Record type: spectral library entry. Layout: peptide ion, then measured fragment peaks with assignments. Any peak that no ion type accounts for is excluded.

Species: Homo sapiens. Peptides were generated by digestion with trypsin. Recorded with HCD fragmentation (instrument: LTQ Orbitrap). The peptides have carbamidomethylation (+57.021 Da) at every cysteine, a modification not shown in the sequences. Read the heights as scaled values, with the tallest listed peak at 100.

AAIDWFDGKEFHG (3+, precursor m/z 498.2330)
936.422; 100% [y8]
619.268; 94% [y10²⁺]
159.091; 83% [W immonium]
115.086; 81% [a2]
789.354; 79% [y7]
302.113; 63% [internal DW]
274.119; 58% [internal DW-CO]
674.325; 55% [y6]
143.081; 49% [b2]
561.755; 42% [y9²⁺]
213.098; 39% [y2]
675.809; 36% [y11²⁺]
468.714; 31% [y8²⁺]
110.071; 30% [H immonium]
157.133; 30% [internal AI-CO]
120.080; 29% [F immonium]
360.168; 22% [y3]
229.118; 21% [internal ID]
201.123; 20% [internal ID-CO]
1237.531; 18% [y10]
337.666; 17% [y6²⁺]
489.214; 17% [y4]
553.739; 16% [y9-NH3²⁺ M+1]
711.336; 15% [y12²⁺]
415.196; 15% [internal IDW]
553.242; 14% [y9-NH3²⁺]
686.326; 13% [b6-H2O]
1122.506; 12% [y9]
599.289; 10% [y5-H2O]
300.157; 10% [internal AID]
185.128; 10% [internal AI]
449.183; 9% [internal DWF]
610.766; 8% [y10-H2O²⁺ M+1]
617.301; 7% [y5]
263.101; 6% [internal FD]
610.263; 6% [y10-H2O²⁺]
Conf.: 99%

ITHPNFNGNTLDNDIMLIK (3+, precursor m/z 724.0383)
961.500; 100% [y8]
441.216; 59% [b8²⁺]
1074.586; 31% [y9]
846.474; 26% [y7]
147.112; 26% [y1]
329.182; 22% [internal NTL]
373.280; 19% [y3]
881.422; 19% [b8]
995.474; 18% [b9]
1078.504; 18% [b10-H2O]
548.762; 17% [b10²⁺]
352.198; 16% [b3]
1096.513; 16% [b10]
504.322; 15% [y4]
260.196; 14% [y2]
539.756; 12% [b10-H2O²⁺]
824.400; 11% [b7]
1175.623; 11% [y10]
130.086; 10% [y1-NH3]
110.071; 10% [H immonium]
617.403; 10% [y5]
489.729; 10% [b9-NH3²⁺]
334.186; 9% [b3-H2O]
120.080; 9% [F immonium]
710.359; 8% [b6]
187.144; 8% [y3²⁺]
Conf.: 99%

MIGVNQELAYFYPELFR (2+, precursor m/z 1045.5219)
1206.602; 100% [y9 M+1]
661.367; 78% [y5]
1135.564; 76% [y8 M+1]
1205.596; 68% [y9]
1134.561; 63% [y8]
972.500; 58% [y7 M+1]
824.430; 53% [y6]
971.500; 50% [y7]
1318.683; 45% [y10]
302.153; 42% [b3]
1448.726; 40% [y11 M+1]
217.136; 32% [a2]
1447.734; 27% [y11]
245.132; 27% [b2]
373.227; 20% [a4]
1689.819; 19% [y13]
175.118; 16% [y1]
243.108; 13% [internal NQ]
136.076; 12% [Y immonium]
435.269; 11% [y3]
120.080; 11% [F immonium]
1575.787; 10% [y12]
515.262; 9% [b5]
270.181; 8% [internal IGV]
322.188; 7% [y2]
644.343; 7% [y5-NH3]
401.221; 7% [b4]
261.123; 7% [internal YP]
Conf.: 99%

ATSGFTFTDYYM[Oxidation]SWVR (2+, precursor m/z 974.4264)
1236.534; 100% [y9]
1484.650; 80% [y11]
1383.603; 77% [y10]
1020.474; 58% [y7]
1135.488; 54% [y8]
1172.538; 46% [y9-CH4SO]
1319.601; 42% [y10-CH4SO]
1420.653; 42% [y11-CH4SO]
857.396; 40% [y6]
694.328; 32% [y5]
956.464; 27% [y7-CH4SO]
436.219; 23% [a5]
120.080; 21% [F immonium]
446.203; 21% [b5-H2O]
175.118; 20% [y1]
1071.494; 19% [y8-CH4SO]
547.298; 19% [y4]
299.135; 18% [b4-H2O]
393.176; 14% [internal TSGF]
1688.754; 13% [y13]
565.265; 13% [b6]
249.124; 12% [internal FT]
173.091; 11% [b2]
464.215; 10% [b5]
1631.737; 10% [y12]
733.823; 10% [y11-H2O²⁺]
221.128; 10% [internal FT-CO]
317.146; 9% [b4]
274.186; 9% [y2]
292.129; 8% [internal SGF]
793.401; 8% [y6-CH4SO]
795.365; 7% [b8-H2O]
547.243; 7% [b6-H2O]
460.269; 7% [y3]
Conf.: 90%